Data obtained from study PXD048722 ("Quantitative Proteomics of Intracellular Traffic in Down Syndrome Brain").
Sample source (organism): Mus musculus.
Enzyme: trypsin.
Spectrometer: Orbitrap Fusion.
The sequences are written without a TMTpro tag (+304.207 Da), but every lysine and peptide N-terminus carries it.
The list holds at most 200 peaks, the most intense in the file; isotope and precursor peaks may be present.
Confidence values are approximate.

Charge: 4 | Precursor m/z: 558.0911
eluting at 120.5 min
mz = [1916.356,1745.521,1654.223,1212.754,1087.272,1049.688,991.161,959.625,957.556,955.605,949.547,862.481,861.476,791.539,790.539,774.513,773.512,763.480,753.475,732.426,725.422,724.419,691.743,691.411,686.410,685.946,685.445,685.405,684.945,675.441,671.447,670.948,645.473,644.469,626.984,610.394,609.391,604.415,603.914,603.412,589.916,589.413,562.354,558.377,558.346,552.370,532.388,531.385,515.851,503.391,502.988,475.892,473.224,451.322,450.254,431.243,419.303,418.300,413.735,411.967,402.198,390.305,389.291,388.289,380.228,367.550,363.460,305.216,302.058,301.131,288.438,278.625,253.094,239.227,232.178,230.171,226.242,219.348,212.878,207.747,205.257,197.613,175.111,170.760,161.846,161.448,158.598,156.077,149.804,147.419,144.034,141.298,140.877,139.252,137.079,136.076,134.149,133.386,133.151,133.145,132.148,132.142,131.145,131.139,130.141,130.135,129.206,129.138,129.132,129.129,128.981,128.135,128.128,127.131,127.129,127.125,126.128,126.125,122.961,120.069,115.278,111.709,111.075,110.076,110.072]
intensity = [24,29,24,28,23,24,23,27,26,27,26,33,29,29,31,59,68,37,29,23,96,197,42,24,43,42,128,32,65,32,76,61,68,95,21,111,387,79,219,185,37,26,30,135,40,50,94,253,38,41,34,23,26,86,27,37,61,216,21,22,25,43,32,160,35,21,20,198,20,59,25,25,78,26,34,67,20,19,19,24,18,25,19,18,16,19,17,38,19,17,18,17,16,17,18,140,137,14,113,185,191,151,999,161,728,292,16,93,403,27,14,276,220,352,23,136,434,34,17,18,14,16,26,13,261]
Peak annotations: [(451.322, "y1"), (552.370, "y2"), (609.391, "y3"), (724.419, "y4"), (861.476, "y5"), (431.243, "y5++"), (418.300, "b1"), (531.385, "b2"), (644.469, "b3"), (773.512, "b4"), (603.412, "b5++"), (684.945, "b6++"), (753.475, "b7++"), (390.305, "a1"), (503.391, "a2"), (253.094, "internal HD"), (301.131, "internal YH"), (562.354, "internal EK"), (675.441, "internal LEK"), (725.422, "internal EKY"), (862.481, "internal EKYH"), (110.072, "immonium H"), (136.076, "immonium Y"), (305.216, "whole tag"), (126.125, "tag reporter"), (126.128, "tag reporter"), (127.125, "tag reporter"), (127.129, "tag reporter"), (127.131, "tag reporter"), (128.128, "tag reporter"), (128.135, "tag reporter"), (129.129, "tag reporter"), (129.132, "tag reporter"), (129.138, "tag reporter"), (130.135, "tag reporter"), (130.141, "tag reporter"), (131.139, "tag reporter"), (131.145, "tag reporter"), (132.142, "tag reporter"), (132.148, "tag reporter"), (133.145, "tag reporter"), (133.151, "tag reporter"), (134.149, "tag reporter"), (111.075, "immonium H iso1"), (137.079, "immonium Y iso1"), (419.303, "b1 iso1"), (532.388, "b2 iso1"), (603.914, "b5++ iso1"), (604.415, "b5++ iso2"), (610.394, "y3 iso1"), (645.473, "b3 iso1"), (774.513, "b4 iso1")]
Call: LILEKYHDGTK (confident, 99%)
Modifications: only the fixed ones
Formula: C84[13C]21H172N18[15N]6O27
Precursor mass error: +0.1 ppm
Intensity explained: 79%
From protein: 2',3'-cyclic-nucleotide 3'-phosphodiesterase (Cnp, P16330)
Location: 69-79
Taxon: Mus musculus